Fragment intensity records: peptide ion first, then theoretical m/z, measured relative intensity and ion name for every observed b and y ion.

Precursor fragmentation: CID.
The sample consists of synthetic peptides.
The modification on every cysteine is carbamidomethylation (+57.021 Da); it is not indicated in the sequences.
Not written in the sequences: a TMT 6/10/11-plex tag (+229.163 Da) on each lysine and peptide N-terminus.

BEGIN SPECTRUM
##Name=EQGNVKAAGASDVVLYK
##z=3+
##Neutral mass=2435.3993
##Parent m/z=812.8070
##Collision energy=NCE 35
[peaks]
picco 793.931: 999 (b12^2)
picco 892.999: 450 (b14^2)
picco 843.465: 420 (b13^2)
picco 949.541: 320 (b15^2)
picco 652.423: 240 (y3)
picco 850.560: 240 (y5)
picco 539.339: 230 (y2)
picco 751.492: 200 (y4)
picco 593.353: 170 (b7^2)
picco 657.383: 160 (b9^2)
picco 628.872: 150 (b8^2)
picco 557.835: 140 (b6^2)
picco 692.901: 140 (b10^2)
picco 376.276: 130 (y1)
picco 736.417: 100 (b11^2)
picco 1039.604: 100 (y16^2)
picco 1031.073: 90 (b16^2)
picco 1180.677: 90 (y9)
picco 1052.619: 80 (y7)
picco 658.336: 70 (b4)
picco 757.404: 70 (b5)
picco 359.213: 60 (b1)
picco 965.587: 60 (y6)
picco 975.575: 60 (y15^2)
picco 1251.715: 50 (y10)
picco 1322.752: 40 (y11)
picco 487.271: 30 (b2)
picco 544.293: 30 (b3)
picco 840.508: 30 (y12^2)
picco 890.043: 30 (y13^2)
picco 1123.656: 30 (y8)
picco 947.064: 20 (y14^2)
picco 1185.699: 20 (b7)
picco 1114.662: 10 (b6)
picco 1256.736: 10 (b8)
END SPECTRUM

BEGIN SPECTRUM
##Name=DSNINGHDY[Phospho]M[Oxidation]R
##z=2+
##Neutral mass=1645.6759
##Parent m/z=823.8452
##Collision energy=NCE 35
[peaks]
picco 1082.506: 999 (b8)
picco 345.197: 679 (b1)
picco 565.184: 669 (y3)
picco 773.399: 589 (b5)
picco 736.789: 480 (b10^2)
picco 659.356: 470 (b4)
picco 1302.493: 420 (y10)
picco 546.272: 330 (b3)
picco 874.291: 310 (y6)
picco 651.750: 260 (y10^2)
picco 988.334: 250 (y7)
picco 967.479: 230 (b7)
picco 680.211: 200 (y4)
picco 663.272: 140 (b9^2)
picco 1472.572: 100 (b10)
picco 432.229: 90 (b2)
picco 1101.418: 90 (y8)
picco 541.757: 80 (b8^2)
picco 830.421: 70 (b6)
picco 484.243: 60 (b7^2)
picco 1325.536: 60 (b9)
picco 322.154: 40 (y2)
picco 437.649: 40 (y6^2)
picco 494.671: 40 (y7^2)
picco 817.270: 40 (y5)
picco 1215.461: 40 (y9)
picco 608.234: 20 (y9^2)
picco 551.213: 10 (y8^2)
END SPECTRUM

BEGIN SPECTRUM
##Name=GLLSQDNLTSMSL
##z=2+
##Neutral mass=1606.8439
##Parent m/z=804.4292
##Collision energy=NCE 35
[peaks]
picco 1070.604: 999 (b8)
picco 1171.652: 812 (b9)
picco 513.360: 625 (b3)
picco 1258.684: 343 (b10)
picco 538.254: 312 (y5)
picco 728.450: 312 (b5)
picco 1095.499: 312 (y10)
picco 957.520: 250 (b7)
picco 765.381: 187 (y7)
picco 400.276: 156 (b2)
picco 437.206: 156 (y4)
picco 600.392: 156 (b4)
picco 651.338: 156 (y6)
picco 843.477: 156 (b6)
picco 1389.724: 156 (b11)
picco 350.174: 125 (y3)
picco 880.408: 125 (y8)
picco 1008.467: 62 (y9)
picco 1208.583: 62 (y11)
END SPECTRUM

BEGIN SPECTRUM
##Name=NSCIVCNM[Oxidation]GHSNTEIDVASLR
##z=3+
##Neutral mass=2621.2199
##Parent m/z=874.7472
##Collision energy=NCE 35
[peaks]
picco 545.341: 999 (y5)
picco 1039.451: 999 (b16^2)
picco 1204.617: 999 (y11)
picco 709.812: 583 (b10^2)
picco 773.452: 500 (y7)
picco 803.428: 500 (b5)
picco 810.350: 500 (b12^2)
picco 704.360: 416 (b4)
picco 830.391: 416 (y15^2)
picco 660.367: 333 (y6)
picco 902.494: 333 (y8)
picco 1003.542: 333 (y9)
picco 1117.585: 333 (y10)
picco 446.272: 250 (y4)
picco 753.328: 250 (b11^2)
picco 925.395: 250 (b14^2)
picco 963.459: 250 (b6)
picco 1224.537: 250 (b8)
picco 699.852: 166 (y13^2)
picco 860.874: 166 (b13^2)
picco 910.407: 166 (y16^2)
picco 959.941: 166 (y17^2)
picco 1077.502: 166 (b7)
picco 1088.985: 166 (b17^2)
picco 1124.503: 166 (b18^2)
picco 1281.559: 166 (b9)
picco 1398.697: 166 (y13)
picco 375.235: 83 (y3)
picco 431.245: 83 (b2)
picco 591.276: 83 (b3)
picco 671.341: 83 (y12^2)
picco 981.937: 83 (b15^2)
END SPECTRUM

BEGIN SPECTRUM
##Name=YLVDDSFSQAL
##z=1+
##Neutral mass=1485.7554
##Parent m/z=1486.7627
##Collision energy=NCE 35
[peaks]
picco 1355.668: 999 (b10)
picco 835.440: 849 (b5)
picco 1284.631: 679 (b9)
picco 720.413: 509 (b4)
picco 1069.540: 330 (b7)
picco 1156.572: 260 (b8)
picco 922.472: 240 (b6)
picco 605.386: 150 (b3)
picco 506.318: 120 (b2)
picco 1094.536: 10 (y10)
END SPECTRUM

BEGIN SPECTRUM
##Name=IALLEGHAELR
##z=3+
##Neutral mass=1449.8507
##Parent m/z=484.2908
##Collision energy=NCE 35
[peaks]
picco 288.203: 999 (y2)
picco 527.375: 799 (b3)
picco 582.335: 749 (b9^2)
picco 341.685: 729 (y6^2)
picco 488.283: 559 (y4)
picco 640.460: 549 (b4)
picco 769.502: 539 (b5)
picco 313.174: 509 (y5^2)
picco 682.363: 460 (y6)
picco 826.524: 460 (b6)
picco 417.246: 270 (y3)
picco 625.342: 270 (y5)
picco 517.813: 240 (b8^2)
picco 811.406: 210 (y7)
picco 414.291: 180 (b2)
picco 406.206: 140 (y7^2)
picco 175.119: 100 (y1)
picco 462.749: 70 (y8^2)
picco 638.877: 70 (b10^2)
picco 343.254: 50 (b1)
picco 554.809: 40 (y10^2)
picco 519.291: 30 (y9^2)
picco 924.490: 30 (y8)
picco 209.126: 20 (y3^2)
END SPECTRUM

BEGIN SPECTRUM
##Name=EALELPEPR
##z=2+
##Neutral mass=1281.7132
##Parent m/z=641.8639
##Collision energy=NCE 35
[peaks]
picco 1011.556: 999 (b7)
picco 272.172: 669 (y2)
picco 672.377: 579 (b4)
picco 611.351: 490 (y5)
picco 785.461: 440 (b5)
picco 924.515: 160 (y8)
picco 543.334: 150 (b3)
picco 359.213: 110 (b1)
picco 430.250: 90 (b2)
picco 498.267: 80 (y4)
picco 740.394: 60 (y6)
picco 853.478: 60 (y7)
picco 882.513: 40 (b6)
picco 1108.609: 20 (b8)
END SPECTRUM

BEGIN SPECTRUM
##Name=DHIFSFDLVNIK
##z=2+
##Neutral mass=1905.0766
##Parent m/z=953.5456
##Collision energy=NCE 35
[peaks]
picco 815.555: 999 (y5)
picco 1091.536: 899 (b7)
picco 1311.751: 789 (y9)
picco 930.582: 699 (y6)
picco 376.276: 649 (y1)
picco 482.256: 609 (b2)
picco 603.403: 589 (y3)
picco 595.340: 539 (b3)
picco 1164.683: 490 (y8)
picco 742.409: 420 (b4)
picco 1303.688: 380 (b9)
picco 1561.894: 370 (y11)
picco 345.197: 360 (b1)
picco 829.441: 320 (b5)
picco 702.471: 280 (y4)
picco 546.272: 270 (b7^2)
picco 1077.651: 270 (y7)
picco 1204.620: 260 (b8)
picco 1530.815: 240 (b11)
picco 489.360: 220 (y2)
picco 1417.731: 210 (b10)
picco 1424.835: 160 (y10)
picco 781.451: 140 (y11^2)
picco 539.329: 100 (y7^2)
picco 656.379: 100 (y9^2)
picco 765.911: 100 (b11^2)
picco 976.509: 100 (b6)
picco 602.814: 90 (b8^2)
picco 709.369: 90 (b10^2)
picco 652.348: 50 (b9^2)
picco 488.758: 30 (b6^2)
picco 712.921: 30 (y10^2)
END SPECTRUM

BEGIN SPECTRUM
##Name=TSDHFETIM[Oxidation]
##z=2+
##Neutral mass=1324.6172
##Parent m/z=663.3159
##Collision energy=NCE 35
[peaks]
picco 524.251: 999 (b7^2)
picco 580.793: 565 (b8^2)
picco 946.447: 320 (b6)
picco 473.727: 283 (b6^2)
picco 817.404: 170 (b5)
picco 533.277: 132 (b3)
picco 1047.495: 132 (b7)
picco 670.336: 113 (b4)
picco 1160.578: 113 (b8)
picco 279.137: 94 (y2)
picco 380.185: 75 (y3)
picco 409.206: 57 (b5^2)
picco 498.211: 57 (y8^2)
picco 509.228: 57 (y4)
picco 335.672: 38 (b4^2)
picco 656.296: 38 (y5)
picco 793.355: 38 (y6)
END SPECTRUM

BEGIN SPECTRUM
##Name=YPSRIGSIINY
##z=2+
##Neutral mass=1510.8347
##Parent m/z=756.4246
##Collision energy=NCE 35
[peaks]
picco 666.346: 999 (y6)
picco 1119.616: 819 (y10)
picco 665.888: 599 (b10^2)
picco 393.234: 300 (b1)
picco 609.324: 190 (y5)
picco 552.324: 130 (b8^2)
picco 733.419: 110 (b4)
picco 1103.641: 90 (b8)
picco 1216.725: 90 (b9)
picco 495.782: 70 (b7^2)
picco 296.124: 30 (y2)
picco 577.318: 20 (b3)
picco 846.503: 20 (b5)
picco 903.525: 20 (b6)
picco 990.557: 20 (b7)
picco 1022.563: 20 (y9)
picco 409.208: 10 (y3)
picco 452.266: 10 (b6^2)
picco 935.531: 10 (y8)
END SPECTRUM

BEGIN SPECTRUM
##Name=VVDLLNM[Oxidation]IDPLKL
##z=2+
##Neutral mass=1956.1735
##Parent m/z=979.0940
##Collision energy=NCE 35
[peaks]
picco 699.497: 999 (y4)
picco 543.334: 649 (b3)
picco 913.547: 559 (b12^2)
picco 1258.691: 380 (b9)
picco 1414.854: 260 (y10)
picco 489.360: 110 (y2)
picco 769.502: 110 (b5)
picco 814.524: 110 (y5)
picco 428.307: 100 (b2)
picco 656.418: 90 (b4)
picco 329.239: 60 (b1)
picco 1529.881: 60 (y11)
picco 883.545: 50 (b6)
picco 602.444: 40 (y3)
picco 1188.686: 40 (y8)
picco 1301.770: 40 (y9)
picco 1468.828: 40 (b11)
picco 927.608: 30 (y6)
picco 1143.665: 30 (b8)
picco 1355.744: 30 (b10)
picco 1030.580: 20 (b7)
picco 1074.643: 20 (y7)
picco 707.931: 10 (y10^2)
picco 765.444: 10 (y11^2)
picco 1628.949: 10 (y12)
END SPECTRUM